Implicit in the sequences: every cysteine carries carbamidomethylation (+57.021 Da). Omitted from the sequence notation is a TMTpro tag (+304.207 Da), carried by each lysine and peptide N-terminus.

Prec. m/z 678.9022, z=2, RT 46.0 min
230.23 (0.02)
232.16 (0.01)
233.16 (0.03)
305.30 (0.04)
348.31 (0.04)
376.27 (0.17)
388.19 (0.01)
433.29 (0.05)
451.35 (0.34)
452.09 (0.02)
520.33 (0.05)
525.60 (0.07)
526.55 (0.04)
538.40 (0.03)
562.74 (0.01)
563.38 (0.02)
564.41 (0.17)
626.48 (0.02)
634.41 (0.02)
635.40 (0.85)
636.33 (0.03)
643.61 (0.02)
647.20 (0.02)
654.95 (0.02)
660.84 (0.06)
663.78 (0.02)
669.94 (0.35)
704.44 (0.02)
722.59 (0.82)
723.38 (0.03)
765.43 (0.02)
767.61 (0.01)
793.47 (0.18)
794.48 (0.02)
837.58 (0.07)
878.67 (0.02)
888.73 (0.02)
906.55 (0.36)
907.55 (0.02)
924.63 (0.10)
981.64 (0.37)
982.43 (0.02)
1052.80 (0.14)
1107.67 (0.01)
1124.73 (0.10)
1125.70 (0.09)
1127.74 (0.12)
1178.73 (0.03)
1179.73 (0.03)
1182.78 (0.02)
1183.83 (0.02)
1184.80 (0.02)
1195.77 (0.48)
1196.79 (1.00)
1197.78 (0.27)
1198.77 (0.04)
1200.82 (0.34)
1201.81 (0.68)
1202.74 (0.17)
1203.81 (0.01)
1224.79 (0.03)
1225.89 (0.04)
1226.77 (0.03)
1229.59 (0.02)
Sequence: AGSDSALK
Confidence: 0.99
Modified residues: only the fixed ones
Molecular formula: C46[13C]14H103N11[15N]4O19
Precursor mass error: -0.5 ppm
Intensity explained: 48%
Specificity: one end was not made by the enzyme
Stretches of unproven order: S5-A6
Peak labels:
230.23 (0.02) = unassigned
232.16 (0.01) = unassigned
233.16 (0.03) = unassigned
305.30 (0.04) = unassigned
348.31 (0.04) = a1
376.27 (0.17) = b1
388.19 (0.01) = unassigned
433.29 (0.05) = b2
451.35 (0.34) = y1
452.09 (0.02) = unassigned
520.33 (0.05) = b3
525.60 (0.07) = unassigned
526.55 (0.04) = unassigned
538.40 (0.03) = unassigned
562.74 (0.01) = unassigned
563.38 (0.02) = unassigned
564.41 (0.17) = y2
626.48 (0.02) = unassigned
634.41 (0.02) = unassigned
635.40 (0.85) = b4
636.33 (0.03) = b4 isotope
643.61 (0.02) = unassigned
647.20 (0.02) = unassigned
654.95 (0.02) = unassigned
660.84 (0.06) = unassigned
663.78 (0.02) = unassigned
669.94 (0.35) = precursor-H2O 2+
704.44 (0.02) = unassigned
722.59 (0.82) = y4
723.38 (0.03) = unassigned
765.43 (0.02) = unassigned
767.61 (0.01) = unassigned
793.47 (0.18) = b6
794.48 (0.02) = b6 isotope
837.58 (0.07) = y5
878.67 (0.02) = unassigned
888.73 (0.02) = unassigned
906.55 (0.36) = b7
907.55 (0.02) = unassigned
924.63 (0.10) = y6
981.64 (0.37) = y7
982.43 (0.02) = unassigned
1052.80 (0.14) = unassigned
1107.67 (0.01) = unassigned
1124.73 (0.10) = unassigned
1125.70 (0.09) = unassigned
1127.74 (0.12) = unassigned
1178.73 (0.03) = unassigned
1179.73 (0.03) = unassigned
1182.78 (0.02) = unassigned
1183.83 (0.02) = unassigned
1184.80 (0.02) = unassigned
1195.77 (0.48) = unassigned
1196.79 (1.00) = unassigned
1197.78 (0.27) = unassigned
1198.77 (0.04) = unassigned
1200.82 (0.34) = unassigned
1201.81 (0.68) = unassigned
1202.74 (0.17) = unassigned
1203.81 (0.01) = unassigned
1224.79 (0.03) = unassigned
1225.89 (0.04) = unassigned
1226.77 (0.03) = unassigned
1229.59 (0.02) = unassigned

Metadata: The biological source of the sample is Streptomyces venezuelae. Sample conditions: strain: NRRL B-65442; material: mycelium from agar colonies; time: 5 days; mixed channels: wild type and mtrA deletion, each on MYM agar and R2YE agar; genome: NZ_CP018074.1. The proteins underwent trypsin digestion. Recorded with CID fragmentation (instrument: Orbitrap Eclipse). Fragment tolerance: 0.5 m/z.